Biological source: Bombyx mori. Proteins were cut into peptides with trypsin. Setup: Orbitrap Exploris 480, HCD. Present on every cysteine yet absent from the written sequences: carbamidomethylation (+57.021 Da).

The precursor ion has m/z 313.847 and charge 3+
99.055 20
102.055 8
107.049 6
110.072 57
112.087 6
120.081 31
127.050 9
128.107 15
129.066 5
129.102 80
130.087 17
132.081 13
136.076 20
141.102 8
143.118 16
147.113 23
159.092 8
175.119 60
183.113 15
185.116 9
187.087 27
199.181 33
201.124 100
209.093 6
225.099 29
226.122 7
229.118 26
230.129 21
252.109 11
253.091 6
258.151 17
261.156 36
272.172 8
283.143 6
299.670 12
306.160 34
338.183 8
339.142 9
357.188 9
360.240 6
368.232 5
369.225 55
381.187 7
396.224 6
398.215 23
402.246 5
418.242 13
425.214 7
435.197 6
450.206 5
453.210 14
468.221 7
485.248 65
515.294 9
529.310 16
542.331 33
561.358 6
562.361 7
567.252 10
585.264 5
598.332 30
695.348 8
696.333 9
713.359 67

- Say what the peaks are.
  y1 at 147.113, y2 at 261.156, y3 at 398.215, y4 at 485.248, y5 at 598.332, y5++ at 299.670, y6 at 713.359, y1-H2O at 129.102, y1-NH3 at 130.087, y3-NH3 at 381.187, y4-NH3 at 468.221, y6-H2O at 695.348, y6-NH3 at 696.333, a2 at 199.181, int LSH at 338.183, int SHN at 339.142, int DLSH at 453.210, Imm-H at 110.072

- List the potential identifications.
  IIDLSHNK
P(correct): 0.98

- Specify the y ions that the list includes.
  y1, y2, y3, y4, y5 and y6.